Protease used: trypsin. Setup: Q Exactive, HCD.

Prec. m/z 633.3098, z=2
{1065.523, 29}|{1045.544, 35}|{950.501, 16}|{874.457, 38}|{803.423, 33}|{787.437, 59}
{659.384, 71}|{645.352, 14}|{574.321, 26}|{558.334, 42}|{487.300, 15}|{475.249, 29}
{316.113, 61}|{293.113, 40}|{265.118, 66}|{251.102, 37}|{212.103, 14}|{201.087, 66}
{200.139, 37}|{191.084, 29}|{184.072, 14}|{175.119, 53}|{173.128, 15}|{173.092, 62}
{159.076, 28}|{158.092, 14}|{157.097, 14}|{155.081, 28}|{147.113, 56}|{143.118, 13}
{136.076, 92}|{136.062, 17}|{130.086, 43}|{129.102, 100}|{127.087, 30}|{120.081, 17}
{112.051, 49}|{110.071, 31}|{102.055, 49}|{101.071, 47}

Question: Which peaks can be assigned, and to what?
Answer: 101.071 -> immonium Q; 102.055 -> immonium E; 136.076 -> immonium Y; 158.092 -> y1-NH3+; 173.092 -> a2+; 175.119 -> y1+; 201.087 -> b2+; 316.113 -> b3+; 487.300 -> y4+; 558.334 -> y5+; 659.384 -> y6+; 787.437 -> y7+; 950.501 -> y8+; 1065.523 -> y9+

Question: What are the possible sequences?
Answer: AEDYQTAAQIR (confidence 99%)

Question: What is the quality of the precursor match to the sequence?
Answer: Using the theoretical m/z of 633.3097, one obtains an error of +0.2 ppm.

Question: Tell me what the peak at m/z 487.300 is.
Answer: You are looking at y4+ at m/z 487.300, which corresponds to the last 4 residues (AQIR), charge 1+.

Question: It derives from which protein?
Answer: Uncharacterized protein (D9Q98_006556, A0A9D4TKH2), residues 28 to 38.